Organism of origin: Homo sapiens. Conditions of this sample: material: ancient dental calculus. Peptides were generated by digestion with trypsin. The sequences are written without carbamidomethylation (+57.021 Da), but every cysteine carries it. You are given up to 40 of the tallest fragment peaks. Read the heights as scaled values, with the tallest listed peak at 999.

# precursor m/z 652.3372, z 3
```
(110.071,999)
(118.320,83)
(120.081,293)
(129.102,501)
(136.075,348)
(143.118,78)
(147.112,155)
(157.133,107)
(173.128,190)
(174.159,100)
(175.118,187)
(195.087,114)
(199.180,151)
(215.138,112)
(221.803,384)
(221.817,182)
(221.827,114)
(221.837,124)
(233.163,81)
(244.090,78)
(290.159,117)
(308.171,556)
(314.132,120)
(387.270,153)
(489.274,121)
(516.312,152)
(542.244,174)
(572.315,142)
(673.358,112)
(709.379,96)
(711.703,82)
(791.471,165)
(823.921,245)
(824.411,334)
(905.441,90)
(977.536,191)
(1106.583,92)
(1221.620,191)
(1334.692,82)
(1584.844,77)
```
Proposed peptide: LGHPDTLN(deam)Q(deam)GEFKELVR (highly likely)
Formula: C86H135N23O29
Matched intensity: 55%
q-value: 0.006
Organism: Homo sapiens
Precursor neutral mass: 1953.990 Da
Residues the ladder does not order: L1-H3, P4-T6, G10-E11, F12-K13, L15-V16
Fragment ions:
110.07,immonium H
120.08,immonium F
143.12,a2
175.12,y1
195.09,internal-GH
215.14,internal-TL
290.16,b3-H2O
308.17,b3
314.13,internal-PDT
387.27,y3
489.27,y8(2+)
516.31,y4
542.24,internal-PDTLN(deam)
791.47,y6
824.41,y14(2+)
977.54,y8
1106.58,y9
1221.62,y10
1334.69,y11